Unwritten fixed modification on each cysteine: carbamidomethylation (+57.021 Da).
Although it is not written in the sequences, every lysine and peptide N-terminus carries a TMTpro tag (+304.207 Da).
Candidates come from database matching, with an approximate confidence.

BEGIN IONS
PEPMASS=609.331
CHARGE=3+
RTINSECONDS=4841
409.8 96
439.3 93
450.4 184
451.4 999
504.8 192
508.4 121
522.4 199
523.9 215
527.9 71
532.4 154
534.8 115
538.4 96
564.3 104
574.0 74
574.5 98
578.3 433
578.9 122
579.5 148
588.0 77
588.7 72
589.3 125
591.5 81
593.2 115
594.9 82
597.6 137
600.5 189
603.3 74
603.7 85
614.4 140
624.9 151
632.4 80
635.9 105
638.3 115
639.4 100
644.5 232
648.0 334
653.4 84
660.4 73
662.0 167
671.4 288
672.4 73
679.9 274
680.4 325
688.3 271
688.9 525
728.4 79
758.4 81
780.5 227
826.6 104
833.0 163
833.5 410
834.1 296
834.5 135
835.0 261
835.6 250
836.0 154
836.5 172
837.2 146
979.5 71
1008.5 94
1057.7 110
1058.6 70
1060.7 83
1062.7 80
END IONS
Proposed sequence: TTCLPMFGYK (prob. 0.99)
Modifications: only the fixed ones
Molecular formula: C71[13C]14H134N14[15N]4O21S2
Monoisotopic mass: 1824.9763 Da
Bonds covered: 7 of 9
From protein: Integrin beta-3 (ITGB3, P05106)
Protein positions: 208-217
Species: Homo sapiens
Measured neutral mass: 1824.971 Da
Peak annotations: {"y1+": 451.4, "y2+": 614.4, "y3+": 671.4, "y6++": 523.9, "y8++": 660.4, "b4+": 780.5, "b5++": 439.3, "b6+": 1008.5, "b6++": 504.8, "b7++": 578.3, "b9++": 688.3, "y3-H2O+": 653.4, "y3+ M+1": 672.4}

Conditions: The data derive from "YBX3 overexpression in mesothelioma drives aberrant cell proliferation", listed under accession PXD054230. Derived from Homo sapiens. OOPS (AGPC phase partition) interfaces and inputs solubilised in RapiGest, reduced, alkylated, trypsin digested, TMTpro labelled, high-pH reverse-phase fractionated; nano-LC C18 on Orbitrap Eclipse, DDA with TMT MS2/MS3. Recorded for this sample: material: cultured cells; mixed conditions: mesothelioma patient-derived cell lines 7T, 8T, 13T and healthy primary control cells. Peptides were produced with trypsin as the protease. The technique used to fragment the peptides was CID. Low-resolution MS/MS; allow 0.5 m/z on fragment masses.